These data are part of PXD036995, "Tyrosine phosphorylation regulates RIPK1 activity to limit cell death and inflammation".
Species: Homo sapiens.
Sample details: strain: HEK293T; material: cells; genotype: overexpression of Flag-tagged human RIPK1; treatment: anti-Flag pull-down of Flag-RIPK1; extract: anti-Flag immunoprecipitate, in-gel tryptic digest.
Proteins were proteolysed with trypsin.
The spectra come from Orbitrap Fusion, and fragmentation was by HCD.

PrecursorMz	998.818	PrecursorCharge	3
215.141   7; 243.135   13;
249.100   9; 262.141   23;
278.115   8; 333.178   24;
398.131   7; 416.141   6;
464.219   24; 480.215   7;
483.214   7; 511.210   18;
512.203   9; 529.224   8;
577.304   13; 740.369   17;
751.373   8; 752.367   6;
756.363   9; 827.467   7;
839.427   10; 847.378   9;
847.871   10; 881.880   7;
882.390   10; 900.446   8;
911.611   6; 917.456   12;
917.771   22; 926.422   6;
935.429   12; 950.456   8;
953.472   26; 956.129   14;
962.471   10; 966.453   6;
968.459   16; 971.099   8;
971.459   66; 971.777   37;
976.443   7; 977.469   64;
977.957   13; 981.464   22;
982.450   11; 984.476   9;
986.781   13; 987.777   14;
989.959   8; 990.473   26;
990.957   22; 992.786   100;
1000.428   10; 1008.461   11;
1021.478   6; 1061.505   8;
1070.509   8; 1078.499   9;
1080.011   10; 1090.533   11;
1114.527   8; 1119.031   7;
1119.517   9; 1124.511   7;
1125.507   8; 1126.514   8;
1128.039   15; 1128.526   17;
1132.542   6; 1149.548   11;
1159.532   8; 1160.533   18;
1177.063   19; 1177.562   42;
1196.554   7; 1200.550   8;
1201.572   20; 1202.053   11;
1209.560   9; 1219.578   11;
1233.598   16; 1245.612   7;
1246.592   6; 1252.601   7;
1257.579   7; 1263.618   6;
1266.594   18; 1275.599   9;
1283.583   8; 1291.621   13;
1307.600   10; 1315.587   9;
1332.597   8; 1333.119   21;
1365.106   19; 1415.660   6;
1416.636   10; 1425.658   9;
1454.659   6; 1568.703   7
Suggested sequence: EDGNILGHK[Carbamidomethyl]LEYNYNSHNVYIMADK
Assignment confidence: possible, 55%
Other candidates: EDGNILGH[Carbamidomethyl]KLEYNYNSHNVYIMADK (unlikely, 10%); EDGNILGHKLE[Carbamidomethyl]YNYNSHNVYIMADK (unlikely, 10%)
The fragments leave the site open.
Measured neutral mass: 2993.432 Da
Assigned peaks, assuming the first:
ion	m/z
y2	262.14
y3	333.18
y4	464.22
y5	577.30
y6	740.37
y7	839.43
y8	953.47
y9	1090.53
y10	1177.56
y11	1291.62
y12	1454.66
y13	1568.70
y17++	1080.01
y19++	1177.06
y20++	1233.60
y23+++	917.46
b4	416.14
b5	529.22
b11	1263.62
b17++	1021.48
b18++	1078.50
b19++	1128.04
b20++	1209.56
y10-NH3	1160.53
b4-H2O	398.13
b5-H2O	511.21
b5-NH3	512.20
b11-H2O	1245.61
b11-NH3	1246.59
b19-H2O++	1119.03
b19-NH3++	1119.52
b20-H2O++	1200.55
b21-NH3++	1257.58
b24-H2O++	1415.66
prec-H2O+++	992.79